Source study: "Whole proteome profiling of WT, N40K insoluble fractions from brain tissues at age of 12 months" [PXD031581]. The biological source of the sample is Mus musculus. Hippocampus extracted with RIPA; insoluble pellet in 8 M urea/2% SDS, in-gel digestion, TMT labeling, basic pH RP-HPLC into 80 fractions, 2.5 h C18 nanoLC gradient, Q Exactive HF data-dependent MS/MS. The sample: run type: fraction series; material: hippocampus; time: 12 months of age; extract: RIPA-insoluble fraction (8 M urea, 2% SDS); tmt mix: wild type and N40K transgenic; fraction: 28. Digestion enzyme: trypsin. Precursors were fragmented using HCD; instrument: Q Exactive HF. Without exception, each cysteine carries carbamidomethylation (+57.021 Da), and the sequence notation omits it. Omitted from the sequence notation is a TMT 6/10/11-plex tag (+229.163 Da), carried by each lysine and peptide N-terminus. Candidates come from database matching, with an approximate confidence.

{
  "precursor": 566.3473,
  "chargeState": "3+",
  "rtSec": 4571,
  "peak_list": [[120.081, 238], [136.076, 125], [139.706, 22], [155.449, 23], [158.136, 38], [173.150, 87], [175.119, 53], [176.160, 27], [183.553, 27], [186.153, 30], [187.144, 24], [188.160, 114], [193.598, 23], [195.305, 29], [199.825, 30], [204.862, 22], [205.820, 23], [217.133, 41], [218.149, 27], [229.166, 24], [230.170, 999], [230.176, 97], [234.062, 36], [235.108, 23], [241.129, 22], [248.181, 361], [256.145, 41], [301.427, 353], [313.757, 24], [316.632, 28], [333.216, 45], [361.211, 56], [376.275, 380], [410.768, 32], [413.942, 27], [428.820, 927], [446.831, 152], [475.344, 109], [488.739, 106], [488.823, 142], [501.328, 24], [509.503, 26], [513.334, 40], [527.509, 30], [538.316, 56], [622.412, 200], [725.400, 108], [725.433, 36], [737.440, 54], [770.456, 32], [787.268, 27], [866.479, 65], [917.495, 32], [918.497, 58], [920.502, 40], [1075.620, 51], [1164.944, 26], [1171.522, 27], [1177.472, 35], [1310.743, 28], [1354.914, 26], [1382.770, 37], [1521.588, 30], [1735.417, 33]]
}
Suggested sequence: MKLEDFVK (99%)
Modifications: only the fixed ones
Molecular formula: C70[13C]12H136N13[15N]3O19S
Theoretical neutral mass: 1696.0202 Da
Mass error: -0.1 ppm
Share of listed intensity explained: 37%
Bonds covered: 6 of 7
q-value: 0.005
Protein: IQ motif and SEC7 domain-containing protein 1 (Iqsec1, Q8R0S2)
Position in protein: 675-682
Organism: Mus musculus
Peaks accounted for:
immonium F	120.081
cleaved tag	230.170
a1	333.216
b1	361.211
y1	376.275
y2	475.344
b5++	538.316
y3	622.412
y4	737.440
y5	866.479
b5	1075.620